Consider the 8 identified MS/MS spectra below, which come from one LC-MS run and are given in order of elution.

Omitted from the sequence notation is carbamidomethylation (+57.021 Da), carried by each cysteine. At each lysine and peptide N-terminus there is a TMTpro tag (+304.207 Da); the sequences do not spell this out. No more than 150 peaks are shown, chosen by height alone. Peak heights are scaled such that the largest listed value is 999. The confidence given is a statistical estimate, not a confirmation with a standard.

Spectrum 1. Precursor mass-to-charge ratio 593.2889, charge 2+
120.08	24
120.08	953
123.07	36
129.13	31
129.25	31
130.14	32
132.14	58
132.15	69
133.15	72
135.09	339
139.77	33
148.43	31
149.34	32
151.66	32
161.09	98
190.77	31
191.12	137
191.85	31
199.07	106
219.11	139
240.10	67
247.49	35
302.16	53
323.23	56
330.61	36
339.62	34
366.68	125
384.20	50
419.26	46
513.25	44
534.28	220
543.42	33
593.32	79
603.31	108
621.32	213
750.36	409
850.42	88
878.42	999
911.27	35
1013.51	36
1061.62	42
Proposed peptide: NDSEQFAA
Confidence: very strong, 99%
Molecular formula: C44[13C]7H77N11[15N]2O19
Bond coverage: 6 of 7
Organism: Mus musculus
Neutral mass: 1184.563 Da
Cleavage: one end was not made by the enzyme
Ions assigned: 120.08 [immonium F], 129.13 [tag reporter], 130.14 [tag reporter], 132.14 [tag reporter], 132.15 [tag reporter], 133.15 [tag reporter], 161.09 [y2], 191.12 [internal FA-CO], 219.11 [internal FA], 419.26 [b1], 534.28 [b2], 603.31 [b3-H2O], 621.32 [b3], 750.36 [b4], 850.42 [a5], 878.42 [b5]

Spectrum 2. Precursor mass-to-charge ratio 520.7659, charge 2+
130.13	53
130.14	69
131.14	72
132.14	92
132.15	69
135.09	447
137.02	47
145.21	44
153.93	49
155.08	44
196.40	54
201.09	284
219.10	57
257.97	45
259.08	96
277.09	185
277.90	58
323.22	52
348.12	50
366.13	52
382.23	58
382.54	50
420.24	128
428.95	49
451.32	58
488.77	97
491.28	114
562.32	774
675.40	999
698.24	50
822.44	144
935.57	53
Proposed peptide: DAALM[+15.9949]EA
Confidence: very strong, 99%
Molecular formula: C37[13C]7H74N8[15N]2O16S
Bond coverage: 5 of 6
Organism: Mus musculus
Neutral mass: 1039.517 Da
Cleavage: one end was not made by the enzyme
Ions assigned: 130.13 [tag reporter], 130.14 [tag reporter], 131.14 [tag reporter], 132.14 [tag reporter], 132.15 [tag reporter], 201.09 [y2-H2O], 219.10 [y2], 259.08 [internal M[+15.9949]E-H2O], 277.09 [internal M[+15.9949]E], 348.12 [y3-H2O], 366.13 [y3], 420.24 [b1], 488.77 [parent-CH4SO^2+], 491.28 [b2], 562.32 [b3], 675.40 [b4], 822.44 [b5]

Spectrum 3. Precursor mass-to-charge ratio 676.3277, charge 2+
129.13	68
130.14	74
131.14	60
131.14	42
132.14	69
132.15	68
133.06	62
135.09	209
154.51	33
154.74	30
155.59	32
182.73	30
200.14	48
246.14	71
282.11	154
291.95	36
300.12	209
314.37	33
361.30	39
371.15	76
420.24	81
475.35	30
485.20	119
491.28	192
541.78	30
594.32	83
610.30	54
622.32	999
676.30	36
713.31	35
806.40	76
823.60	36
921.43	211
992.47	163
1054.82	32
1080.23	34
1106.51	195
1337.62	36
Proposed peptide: DAMPSDANLN
Confidence: very strong, 99%
Molecular formula: C49[13C]7H91N13[15N]2O21S
Bond coverage: 7 of 9
Organism: Mus musculus
Neutral mass: 1350.641 Da
Cleavage: one end was not made by the enzyme
Ions assigned: 129.13 [tag reporter], 130.14 [tag reporter], 131.14 [tag reporter], 131.14 [tag reporter], 132.14 [tag reporter], 132.15 [tag reporter], 246.14 [y2], 282.11 [internal PSD-H2O], 300.12 [internal PSD], 371.15 [internal PSDA], 420.24 [b1], 485.20 [internal PSDAN], 491.28 [b2], 594.32 [a3], 622.32 [b3], 713.31 [y7-NH3], 806.40 [b5], 921.43 [b6], 992.47 [b7], 1106.51 [b8]

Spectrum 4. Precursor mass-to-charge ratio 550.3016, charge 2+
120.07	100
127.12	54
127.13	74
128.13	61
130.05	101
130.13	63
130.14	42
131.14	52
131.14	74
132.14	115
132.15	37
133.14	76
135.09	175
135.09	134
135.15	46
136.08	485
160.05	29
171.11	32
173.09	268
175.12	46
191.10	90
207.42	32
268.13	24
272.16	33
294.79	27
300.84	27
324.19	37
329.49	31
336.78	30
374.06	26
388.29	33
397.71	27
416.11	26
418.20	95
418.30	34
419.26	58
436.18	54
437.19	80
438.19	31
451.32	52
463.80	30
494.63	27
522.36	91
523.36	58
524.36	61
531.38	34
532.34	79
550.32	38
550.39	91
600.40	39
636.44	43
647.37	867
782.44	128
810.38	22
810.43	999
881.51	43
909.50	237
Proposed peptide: NLDYVAT
Confidence: very strong, 99%
Molecular formula: C43[13C]7H79N9[15N]2O16
Bond coverage: 6 of 6
Organism: Mus musculus
Neutral mass: 1098.589 Da
Cleavage: one end was not made by the enzyme
Ions assigned: 120.07 [y1], 127.12 [tag reporter], 127.13 [tag reporter], 128.13 [tag reporter], 130.13 [tag reporter], 130.14 [tag reporter], 131.14 [tag reporter], 131.14 [tag reporter], 132.14 [tag reporter], 132.15 [tag reporter], 133.14 [tag reporter], 135.15 [tag reporter], 136.08 [immonium Y], 171.11 [internal VA], 173.09 [y2-H2O], 191.10 [y2], 272.16 [y3-H2O], 419.26 [b1], 532.34 [b2], 647.37 [b3], 782.44 [a4], 810.43 [b4], 881.51 [a5], 909.50 [b5]

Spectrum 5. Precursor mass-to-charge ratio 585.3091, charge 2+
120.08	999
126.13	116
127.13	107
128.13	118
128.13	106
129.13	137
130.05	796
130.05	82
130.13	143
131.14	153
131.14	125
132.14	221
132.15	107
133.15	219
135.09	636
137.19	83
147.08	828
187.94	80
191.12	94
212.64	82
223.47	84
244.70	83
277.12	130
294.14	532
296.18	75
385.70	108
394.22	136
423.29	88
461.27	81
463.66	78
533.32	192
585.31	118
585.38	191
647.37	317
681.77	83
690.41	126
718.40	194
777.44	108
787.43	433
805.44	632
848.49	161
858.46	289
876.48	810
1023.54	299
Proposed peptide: LDNASAFQ
Confidence: very strong, 99%
Molecular formula: C45[13C]7H81N11[15N]2O17
Bond coverage: 6 of 7
Neutral mass: 1168.604 Da
Cleavage: one end was not made by the enzyme
Ions assigned: 120.08 [immonium F], 126.13 [tag reporter], 127.13 [tag reporter], 128.13 [tag reporter], 128.13 [tag reporter], 129.13 [tag reporter], 130.13 [tag reporter], 131.14 [tag reporter], 131.14 [tag reporter], 132.14 [tag reporter], 132.15 [tag reporter], 133.15 [tag reporter], 147.08 [y1], 277.12 [y2-NH3], 294.14 [y2], 533.32 [b2], 585.31 [parent^2+], 647.37 [b3], 690.41 [a4], 718.40 [b4], 777.44 [a5], 787.43 [b5-H2O], 805.44 [b5], 858.46 [b6-H2O], 876.48 [b6], 1023.54 [b7]

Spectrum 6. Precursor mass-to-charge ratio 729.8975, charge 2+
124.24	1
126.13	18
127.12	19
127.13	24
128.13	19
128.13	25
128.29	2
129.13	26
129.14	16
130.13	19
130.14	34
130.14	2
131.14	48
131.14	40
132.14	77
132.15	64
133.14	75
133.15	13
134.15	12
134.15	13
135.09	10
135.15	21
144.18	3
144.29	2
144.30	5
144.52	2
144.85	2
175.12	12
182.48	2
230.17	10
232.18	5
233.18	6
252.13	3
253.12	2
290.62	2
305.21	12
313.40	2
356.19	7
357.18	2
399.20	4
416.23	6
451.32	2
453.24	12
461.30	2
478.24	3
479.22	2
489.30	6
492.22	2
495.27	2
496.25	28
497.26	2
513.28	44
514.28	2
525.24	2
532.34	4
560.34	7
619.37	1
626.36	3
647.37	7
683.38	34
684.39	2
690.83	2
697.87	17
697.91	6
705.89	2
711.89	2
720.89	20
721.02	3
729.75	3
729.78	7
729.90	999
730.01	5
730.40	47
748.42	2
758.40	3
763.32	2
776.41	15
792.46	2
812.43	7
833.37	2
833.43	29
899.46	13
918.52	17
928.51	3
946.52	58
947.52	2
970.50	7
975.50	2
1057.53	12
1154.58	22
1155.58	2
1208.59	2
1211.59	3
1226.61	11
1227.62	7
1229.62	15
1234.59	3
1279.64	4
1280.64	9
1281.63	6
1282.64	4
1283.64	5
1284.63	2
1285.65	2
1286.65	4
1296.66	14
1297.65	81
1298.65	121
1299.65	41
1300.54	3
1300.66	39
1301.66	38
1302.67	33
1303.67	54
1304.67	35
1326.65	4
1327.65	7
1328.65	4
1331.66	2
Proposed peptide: PSASEGLPPGSR
Confidence: very strong, 99%
Molecular formula: C56[13C]7H104N16[15N]2O21
Bond coverage: 9 of 11
Organism: Mus musculus
Neutral mass: 1457.780 Da
Ions assigned: 126.13 [tag reporter], 127.12 [tag reporter], 127.13 [tag reporter], 128.13 [tag reporter], 128.13 [tag reporter], 129.13 [tag reporter], 129.14 [tag reporter], 130.13 [tag reporter], 130.14 [tag reporter], 130.14 [tag reporter], 131.14 [tag reporter], 131.14 [tag reporter], 132.14 [tag reporter], 132.15 [tag reporter], 133.14 [tag reporter], 133.15 [tag reporter], 134.15 [tag reporter], 134.15 [tag reporter], 135.15 [tag reporter], 175.12 [y1], 252.13 [internal PPG], 305.21 [cleaved tag], 399.20 [y4-NH3], 416.23 [y4], 461.30 [a2], 489.30 [b2], 495.27 [y5-H2O], 496.25 [y5-NH3], 497.26 [y5-NH3 isotope], 513.28 [y5], 514.28 [y5 isotope], 532.34 [a3], 560.34 [b3], 619.37 [a4], 626.36 [y6], 647.37 [b4], 683.38 [y7], 684.39 [y7 isotope], 720.89 [parent-H2O^2+], 729.90 [parent^2+], 730.40 [parent^2+ isotope], 748.42 [a5], 758.40 [b5-H2O], 776.41 [b5], 812.43 [y8], 833.43 [b6], 899.46 [y9], 918.52 [a7], 928.51 [b7-H2O], 946.52 [b7], 947.52 [b7 isotope], 970.50 [y10], 1057.53 [y11]

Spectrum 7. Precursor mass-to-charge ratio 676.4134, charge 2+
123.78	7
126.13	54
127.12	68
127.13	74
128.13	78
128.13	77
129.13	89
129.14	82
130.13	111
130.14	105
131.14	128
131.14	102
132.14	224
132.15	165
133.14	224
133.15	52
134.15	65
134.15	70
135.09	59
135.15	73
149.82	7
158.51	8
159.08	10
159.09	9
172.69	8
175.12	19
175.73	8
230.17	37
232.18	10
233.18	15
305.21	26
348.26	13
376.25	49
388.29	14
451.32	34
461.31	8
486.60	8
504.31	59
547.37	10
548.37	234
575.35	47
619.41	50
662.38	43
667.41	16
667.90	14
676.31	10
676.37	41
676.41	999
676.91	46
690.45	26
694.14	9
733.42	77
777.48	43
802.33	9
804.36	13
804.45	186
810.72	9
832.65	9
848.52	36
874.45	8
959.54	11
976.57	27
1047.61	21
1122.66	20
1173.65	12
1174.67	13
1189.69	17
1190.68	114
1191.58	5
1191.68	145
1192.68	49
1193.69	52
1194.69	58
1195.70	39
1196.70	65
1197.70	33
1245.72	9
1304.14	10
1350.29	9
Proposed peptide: AQASAAPK
Confidence: very strong, 99%
Molecular formula: C47[13C]14H104N12[15N]4O17
Bond coverage: 7 of 7
Organism: Mus musculus
Neutral mass: 1350.812 Da
Cleavage: one end was not made by the enzyme
Ions assigned: 126.13 [tag reporter], 127.12 [tag reporter], 127.13 [tag reporter], 128.13 [tag reporter], 128.13 [tag reporter], 129.13 [tag reporter], 129.14 [tag reporter], 130.13 [tag reporter], 130.14 [tag reporter], 131.14 [tag reporter], 131.14 [tag reporter], 132.14 [tag reporter], 132.15 [tag reporter], 133.14 [tag reporter], 133.15 [tag reporter], 134.15 [tag reporter], 134.15 [tag reporter], 135.15 [tag reporter], 159.08 [internal AS], 305.21 [cleaved tag], 348.26 [a1], 376.25 [b1], 451.32 [y1], 504.31 [b2], 548.37 [y2], 575.35 [b3], 619.41 [y3], 662.38 [b4], 667.41 [parent-H2O^2+], 667.90 [parent-NH3^2+], 676.41 [parent^2+], 676.91 [parent^2+ isotope], 690.45 [y4], 733.42 [b5], 777.48 [y5], 804.45 [b6], 848.52 [y6], 959.54 [y7-NH3], 976.57 [y7]

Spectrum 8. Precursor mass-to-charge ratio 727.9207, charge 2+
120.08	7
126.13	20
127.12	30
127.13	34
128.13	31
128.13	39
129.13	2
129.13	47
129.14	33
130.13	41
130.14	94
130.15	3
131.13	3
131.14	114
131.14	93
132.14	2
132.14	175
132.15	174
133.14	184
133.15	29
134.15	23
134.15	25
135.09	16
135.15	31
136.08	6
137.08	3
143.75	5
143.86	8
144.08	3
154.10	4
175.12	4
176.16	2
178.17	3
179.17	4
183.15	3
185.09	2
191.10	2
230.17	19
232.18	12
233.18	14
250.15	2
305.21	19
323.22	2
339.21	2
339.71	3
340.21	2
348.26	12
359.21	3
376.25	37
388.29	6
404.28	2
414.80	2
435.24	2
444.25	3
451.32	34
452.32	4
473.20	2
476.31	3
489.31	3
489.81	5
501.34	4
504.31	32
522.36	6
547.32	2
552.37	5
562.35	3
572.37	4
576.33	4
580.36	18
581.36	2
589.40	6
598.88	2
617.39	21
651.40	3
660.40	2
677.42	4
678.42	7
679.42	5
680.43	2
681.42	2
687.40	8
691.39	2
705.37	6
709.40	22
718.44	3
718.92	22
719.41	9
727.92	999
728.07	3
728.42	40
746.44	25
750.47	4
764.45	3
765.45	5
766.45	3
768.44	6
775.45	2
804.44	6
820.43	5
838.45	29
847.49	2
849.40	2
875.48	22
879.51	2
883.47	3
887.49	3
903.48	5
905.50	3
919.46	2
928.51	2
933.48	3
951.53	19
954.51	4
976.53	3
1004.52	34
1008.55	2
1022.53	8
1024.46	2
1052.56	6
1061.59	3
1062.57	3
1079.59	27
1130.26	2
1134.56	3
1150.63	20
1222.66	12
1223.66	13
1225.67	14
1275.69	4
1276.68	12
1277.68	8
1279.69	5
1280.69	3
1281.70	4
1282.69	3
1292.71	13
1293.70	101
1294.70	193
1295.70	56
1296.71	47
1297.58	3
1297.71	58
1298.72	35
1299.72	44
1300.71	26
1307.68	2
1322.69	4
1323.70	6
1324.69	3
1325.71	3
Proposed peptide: AQIEEEK
Confidence: strong, 85%
Molecular formula: C51[13C]14H109N11[15N]4O21
Bond coverage: 6 of 6
Neutral mass: 1453.827 Da
Ions assigned: 126.13 [tag reporter], 127.12 [tag reporter], 127.13 [tag reporter], 128.13 [tag reporter], 128.13 [tag reporter], 129.13 [tag reporter], 129.13 [tag reporter], 129.14 [tag reporter], 130.13 [tag reporter], 130.14 [tag reporter], 130.15 [tag reporter], 131.13 [tag reporter], 131.14 [tag reporter], 131.14 [tag reporter], 132.14 [tag reporter], 132.14 [tag reporter], 132.15 [tag reporter], 133.14 [tag reporter], 133.15 [tag reporter], 134.15 [tag reporter], 134.15 [tag reporter], 135.15 [tag reporter], 305.21 [cleaved tag], 348.26 [a1], 376.25 [b1], 451.32 [y1], 452.32 [y1 isotope], 476.31 [a2], 504.31 [b2], 562.35 [y2-H2O], 580.36 [y2], 581.36 [y2 isotope], 589.40 [a3], 617.39 [b3], 691.39 [y3-H2O], 709.40 [y3], 718.44 [a4], 718.92 [parent-H2O^2+], 719.41 [parent-NH3^2+], 727.92 [parent^2+], 728.42 [parent^2+ isotope], 746.44 [b4], 820.43 [y4-H2O], 838.45 [y4], 847.49 [a5], 875.48 [b5], 951.53 [y5], 976.53 [a6], 1004.52 [b6], 1061.59 [y6-H2O], 1062.57 [y6-NH3], 1079.59 [y6]

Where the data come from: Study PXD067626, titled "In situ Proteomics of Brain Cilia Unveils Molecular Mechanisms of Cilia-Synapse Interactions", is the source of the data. This sample is of Mus musculus origin. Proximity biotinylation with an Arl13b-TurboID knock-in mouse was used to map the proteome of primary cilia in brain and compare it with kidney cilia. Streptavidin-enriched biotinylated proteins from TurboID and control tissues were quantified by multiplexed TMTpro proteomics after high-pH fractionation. Experimental condition: extract: streptavidin-enriched biotinylated proteins; fraction: fraction 12. Digested with trypsin. The peptide ions were fragmented by HCD.